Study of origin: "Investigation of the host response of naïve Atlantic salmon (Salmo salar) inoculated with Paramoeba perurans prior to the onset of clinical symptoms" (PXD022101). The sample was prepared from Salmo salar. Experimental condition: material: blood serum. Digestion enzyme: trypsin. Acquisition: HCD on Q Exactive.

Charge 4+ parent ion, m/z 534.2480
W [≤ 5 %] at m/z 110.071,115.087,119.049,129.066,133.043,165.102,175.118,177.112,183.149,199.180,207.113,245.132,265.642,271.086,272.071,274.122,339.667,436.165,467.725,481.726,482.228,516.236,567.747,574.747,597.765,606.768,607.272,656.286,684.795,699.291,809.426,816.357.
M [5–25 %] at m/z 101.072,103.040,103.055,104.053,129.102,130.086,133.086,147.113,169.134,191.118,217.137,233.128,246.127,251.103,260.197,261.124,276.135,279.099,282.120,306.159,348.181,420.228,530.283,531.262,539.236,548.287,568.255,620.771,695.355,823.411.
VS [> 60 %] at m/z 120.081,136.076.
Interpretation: SH[Carbamidomethyl]KEPYYDYAGAFQC[Carbamidomethyl]LK
Assignment confidence: 55%
Competing matches: [Carbamidomethyl]-SHKEPYYDYAGAFQC[Carbamidomethyl]LK [15%]; none of these [30%]
Positional isomers that this scan does not fully resolve.
Precursor neutral mass: 2132.963 Da
Ion assignments (best match): 101.072 Q immonium | 110.071 H immonium | 120.081 F immonium | 129.066 internal-AG | 129.102 y1-H2O | 130.086 y1-NH3 | 133.043 C(cam) immonium | 136.076 Y immonium | 147.113 y1 | 246.127 internal-C[Carbamidomethyl]L-CO | 251.103 internal-YD-CO | 260.197 y2 | 261.124 b4-H2O++ | 274.122 internal-C[Carbamidomethyl]L | 276.135 internal-FQ | 279.099 internal-YD | 282.120 b2 | 339.667 y5-NH3++ | 348.181 y5++ | 420.228 y3 | 436.165 internal-FQC[Carbamidomethyl] | 481.726 b7++ | 482.228 b7++ isotope | 531.262 y4-NH3 | 539.236 b8++ | 548.287 y4 | 620.771 b9++ | 656.286 b10++ | 684.795 b11++ | 695.355 y5 | 823.411 y7